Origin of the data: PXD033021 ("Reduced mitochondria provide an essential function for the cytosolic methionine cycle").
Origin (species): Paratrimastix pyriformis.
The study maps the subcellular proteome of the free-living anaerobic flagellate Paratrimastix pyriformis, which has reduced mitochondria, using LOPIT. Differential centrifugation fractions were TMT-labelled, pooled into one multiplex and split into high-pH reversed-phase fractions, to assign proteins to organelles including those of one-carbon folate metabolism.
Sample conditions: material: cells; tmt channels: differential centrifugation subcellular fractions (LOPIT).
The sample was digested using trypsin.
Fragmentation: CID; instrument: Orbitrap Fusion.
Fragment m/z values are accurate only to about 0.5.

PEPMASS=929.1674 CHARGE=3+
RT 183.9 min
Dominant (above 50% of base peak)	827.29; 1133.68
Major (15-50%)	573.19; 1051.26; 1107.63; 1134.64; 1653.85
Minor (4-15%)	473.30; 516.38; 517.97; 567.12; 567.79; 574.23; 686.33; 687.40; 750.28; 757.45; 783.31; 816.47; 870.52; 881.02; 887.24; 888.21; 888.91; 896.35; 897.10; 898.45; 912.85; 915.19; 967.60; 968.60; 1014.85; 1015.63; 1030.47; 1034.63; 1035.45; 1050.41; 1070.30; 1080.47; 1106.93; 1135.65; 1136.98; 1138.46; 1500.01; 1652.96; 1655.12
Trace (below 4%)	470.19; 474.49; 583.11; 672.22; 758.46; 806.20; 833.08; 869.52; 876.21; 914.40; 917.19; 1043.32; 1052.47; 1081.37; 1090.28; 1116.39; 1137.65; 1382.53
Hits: {"[+229.1629]-TLDLSGAFVPPC[+57.0215]DLAELALGPFPR": "90%"}
PTMs: a TMT 6/10/11-plex tag on the N-terminus and carbamidomethylation on C12 | Theoretical neutral mass: 2784.4723 Da | Error: +2.9 ppm | Bonds covered: 8 of 23 | Protein match: F-box domain-containing protein (PAPYR_2939, A0ABQ8URL0) | Residues the ladder does not order: T1-G6, A7-F8, P10-E16, P21-R24
Labelled peaks:
  516.38 y4
  573.19 y5
  686.33 y6
  757.45 y7
  870.52 y8
  1652.96 y15
  827.29 y15^2
  816.47 b6
  1034.63 b8
  517.97 b8^2
  1133.68 b9
  869.52 b7-18
  574.23 y5 M+1
  758.46 y7 M+1
  1035.45 b8 M+1
  1134.64 b9 M+1